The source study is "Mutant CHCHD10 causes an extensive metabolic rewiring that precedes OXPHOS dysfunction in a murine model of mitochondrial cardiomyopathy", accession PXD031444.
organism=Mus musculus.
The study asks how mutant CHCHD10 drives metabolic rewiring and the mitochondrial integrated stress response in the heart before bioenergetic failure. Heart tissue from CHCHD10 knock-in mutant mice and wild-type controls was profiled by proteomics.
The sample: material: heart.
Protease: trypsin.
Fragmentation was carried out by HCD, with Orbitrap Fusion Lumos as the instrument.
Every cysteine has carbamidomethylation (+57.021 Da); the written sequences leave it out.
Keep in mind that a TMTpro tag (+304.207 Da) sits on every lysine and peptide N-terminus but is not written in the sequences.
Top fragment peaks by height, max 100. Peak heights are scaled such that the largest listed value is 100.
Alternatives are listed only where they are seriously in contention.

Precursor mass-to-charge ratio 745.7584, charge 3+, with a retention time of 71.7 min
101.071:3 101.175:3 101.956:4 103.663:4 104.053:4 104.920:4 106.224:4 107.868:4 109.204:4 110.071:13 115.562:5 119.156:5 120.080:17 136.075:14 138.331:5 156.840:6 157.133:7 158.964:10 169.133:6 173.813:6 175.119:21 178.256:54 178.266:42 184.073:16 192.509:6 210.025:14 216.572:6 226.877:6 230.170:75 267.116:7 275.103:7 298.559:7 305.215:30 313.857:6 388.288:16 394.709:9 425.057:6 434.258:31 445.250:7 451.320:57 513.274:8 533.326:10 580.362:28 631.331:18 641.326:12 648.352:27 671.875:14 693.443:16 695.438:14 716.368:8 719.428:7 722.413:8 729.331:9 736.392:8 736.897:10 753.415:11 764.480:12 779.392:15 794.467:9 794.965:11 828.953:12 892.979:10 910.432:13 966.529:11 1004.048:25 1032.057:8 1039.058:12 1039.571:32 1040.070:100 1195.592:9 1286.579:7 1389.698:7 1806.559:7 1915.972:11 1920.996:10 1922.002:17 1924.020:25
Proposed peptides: {"EVDMMKEALEK": "confident, 99%"}
Modified residues: only the fixed ones | Chemical formula: C79[13C]21H170N16[15N]6O29S2 | Monoisotopic mass: 2234.2472 Da | Precursor error: +2.8 ppm | Cleavages seen: 10 of 10 | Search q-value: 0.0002 | Protein match: N(G),N(G)-dimethylarginine dimethylaminohydrolase 1 (Ddah1, Q9CWS0) | Taxon: Mus musculus | Precursor neutral mass: 2234.253 Da | Residues the ladder does not order: none
Fragment ions:
451.320: y1+
580.362: y2+
693.443: y3+
764.480: y4+
794.467: y8++
434.258: b1+
533.326: b2+
648.352: b3+
779.392: b4+
910.432: b5+
671.875: b6++
736.392: b7++
892.979: b10++
104.053: imm M
305.215: cleaved tag
736.897: b7++ isotope
794.965: y8++ isotope